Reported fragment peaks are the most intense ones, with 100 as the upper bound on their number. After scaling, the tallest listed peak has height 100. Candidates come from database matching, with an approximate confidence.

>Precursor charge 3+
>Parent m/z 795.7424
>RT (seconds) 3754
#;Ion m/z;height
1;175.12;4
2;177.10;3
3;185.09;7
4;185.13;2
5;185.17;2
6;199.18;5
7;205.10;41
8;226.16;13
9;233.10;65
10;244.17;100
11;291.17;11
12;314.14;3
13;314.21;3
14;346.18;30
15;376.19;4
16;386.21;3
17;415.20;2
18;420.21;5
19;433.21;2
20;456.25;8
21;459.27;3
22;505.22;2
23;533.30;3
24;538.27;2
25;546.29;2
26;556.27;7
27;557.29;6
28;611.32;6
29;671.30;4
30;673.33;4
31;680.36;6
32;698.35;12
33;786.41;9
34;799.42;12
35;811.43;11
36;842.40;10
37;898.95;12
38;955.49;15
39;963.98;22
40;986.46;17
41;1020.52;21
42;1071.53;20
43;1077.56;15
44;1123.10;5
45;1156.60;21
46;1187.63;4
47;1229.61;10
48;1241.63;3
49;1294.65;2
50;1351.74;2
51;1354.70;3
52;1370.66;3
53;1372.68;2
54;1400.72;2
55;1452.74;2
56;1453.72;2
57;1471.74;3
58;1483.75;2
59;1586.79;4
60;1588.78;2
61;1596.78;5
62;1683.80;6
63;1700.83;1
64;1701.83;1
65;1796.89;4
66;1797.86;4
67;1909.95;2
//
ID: TMIISPERLDPFADGGKTPDPK (0.99)
Modifications: none; Theoretical neutral mass: 2384.2046 Da; Error: +0.3 ppm; Taxon: Mus musculus; Precursor neutral mass: 2384.205 Da; Order not fixed by the main ion series: T1-M2, P6-D10, P11-F12, A13-D14, P19-D20, P21-K22
Ion assignments: 185.09 = SP internal | 205.10 = a2 | 226.16 = y2-H2O | 233.10 = b2 | 244.17 = y2 | 314.14 = SPE internal | 314.21 = IIS internal | 346.18 = b3 | 456.25 = y4 | 546.29 = b5 | 557.29 = y5 | 611.32 = PERLD internal | 799.42 = y8 | 842.40 = b16-NH3^2 | 963.98 = y18^2 | 1020.52 = y19^2 | 1071.53 = b20^2 | 1156.60 = b10 | 1229.61 = y12 | 1400.72 = b12 | 1586.79 = b14 | 1683.80 = b16-NH3 | 1700.83 = b16 | 1701.83 = b16 M+1

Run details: The sample originates from Mus musculus. Conditions of this sample: material: nuclear extract; extract: GFP-trap immunoprecipitate. The digestion used trypsin. Spectra were acquired by HCD fragmentation; the instrument was Q Exactive HF-X.